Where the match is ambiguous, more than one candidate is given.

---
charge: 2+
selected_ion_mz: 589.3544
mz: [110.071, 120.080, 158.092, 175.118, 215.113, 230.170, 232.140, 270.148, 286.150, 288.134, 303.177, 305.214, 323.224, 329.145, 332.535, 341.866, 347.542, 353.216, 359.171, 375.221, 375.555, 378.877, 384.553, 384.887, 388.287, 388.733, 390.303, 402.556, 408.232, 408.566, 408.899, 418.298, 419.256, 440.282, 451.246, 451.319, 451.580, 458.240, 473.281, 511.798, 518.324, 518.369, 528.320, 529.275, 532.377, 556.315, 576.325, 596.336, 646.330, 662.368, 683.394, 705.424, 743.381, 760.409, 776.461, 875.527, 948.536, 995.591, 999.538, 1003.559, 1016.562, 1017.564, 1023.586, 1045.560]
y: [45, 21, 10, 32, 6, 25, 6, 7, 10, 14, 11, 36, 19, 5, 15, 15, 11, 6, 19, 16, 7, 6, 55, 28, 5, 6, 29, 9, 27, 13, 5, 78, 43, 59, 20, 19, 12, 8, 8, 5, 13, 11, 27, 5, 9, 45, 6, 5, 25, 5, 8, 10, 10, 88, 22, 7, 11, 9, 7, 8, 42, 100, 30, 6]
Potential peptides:
- (+304.21)-LPW(+3.99)AVAGR | good, 90%
Modified residues: a TMTpro tag on the N-terminus and oxidation to kynurenine on W3; Monoisotopic mass: 1176.6940 Da; Share of listed intensity explained: 33%; Backbone bonds with an ion: 6 of 7; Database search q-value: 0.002; Protein: Saccharopine dehydrogenase-like oxidoreductase (Sccpdh, Q8R127); Protein's organism: Mus musculus; Observed mass: 1176.694 Da; Order taken from the database: P2-W3
Peak annotations: y1-NH3 = 158.092, y1 = 175.118, y2-NH3 = 215.113, y2 = 232.140, y3-NH3 = 286.150, y3 = 303.177, whole tag = 305.214, PW(+3.99)A internal = 359.171, a1 = 390.303, b1 = 418.298, PW(+3.99)AV internal = 458.240, y5 = 473.281, PW(+3.99)AVA internal = 529.275, y6-NH3 = 646.330, b3 = 705.424, y7-NH3 = 743.381, y7 = 760.409, b4 = 776.461, b5 = 875.527

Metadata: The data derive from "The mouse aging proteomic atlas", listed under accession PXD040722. Source organism: Mus musculus. Proteomic atlas of aging across eight mouse tissues (aorta, brain, heart, kidney, liver, lung, gastrocnemius muscle, abdominal skin) from male mice aged 6, 15, 24 and 30 months, with 4 biological replicates per age. Whole-tissue lysates and, for five tissues, a low-soluble protein-enriched fraction were analysed with TMT16plex labelling, so each multiplexed run combines all ages. Sample conditions: strain: C57BL/6J; genotype: wild type; mixed in run: ages 6, 15, 24 and 30 months. The protein sample was treated with trypsin for digestion. Run on Orbitrap Fusion Lumos.